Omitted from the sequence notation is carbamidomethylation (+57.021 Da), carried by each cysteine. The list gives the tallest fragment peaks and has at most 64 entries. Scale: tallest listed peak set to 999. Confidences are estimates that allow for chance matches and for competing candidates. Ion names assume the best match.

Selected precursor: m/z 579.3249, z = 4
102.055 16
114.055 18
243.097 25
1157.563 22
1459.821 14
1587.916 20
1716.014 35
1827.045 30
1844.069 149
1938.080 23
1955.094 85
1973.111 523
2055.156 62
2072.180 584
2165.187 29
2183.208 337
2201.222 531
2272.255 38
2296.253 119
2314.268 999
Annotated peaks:
- y11, 1459.82
- y12, 1587.92
- y13, 1716.01
- y14, 1844.07
- y15, 1973.11
- y16, 2072.18
- y17, 2201.22
- b1, 114.06
- b2, 243.10
- y14-NH3, 1827.05
- y15-H2O, 1955.09
- y16-NH3, 2055.16
- y17-H2O, 2183.21
- precursor, 2314.27
- E immonium, 102.06
Likeliest peptide: [Acetyl]-AEVEQKKKRTFRKFTYRG
How sure: fairly confident, 90%
Mods: acetylation on the N-terminus; Elemental formula: C104H168N32O28; Mass error: -0.0 ppm; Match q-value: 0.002; Precursor neutral mass: 2313.270 Da; Order taken from the database: K8-G18

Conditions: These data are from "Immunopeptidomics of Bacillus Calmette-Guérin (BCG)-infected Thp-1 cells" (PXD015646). The study looks for mycobacterial peptides presented by HLA molecules on THP-1 macrophages infected with BCG, to find new tuberculosis vaccine antigens. HLA class I (W6/32) peptides were eluted from infected cells under several conditions (live or heat-killed BCG, with or without IFN-gamma plus anti-IL10, harvested at 1 or 7 days). Each sample was split into two HPLC fraction pools. The peptides under study were measured in the absence of a protease digestion step. The mass spectrometer used for acquisition was Orbitrap Fusion Lumos.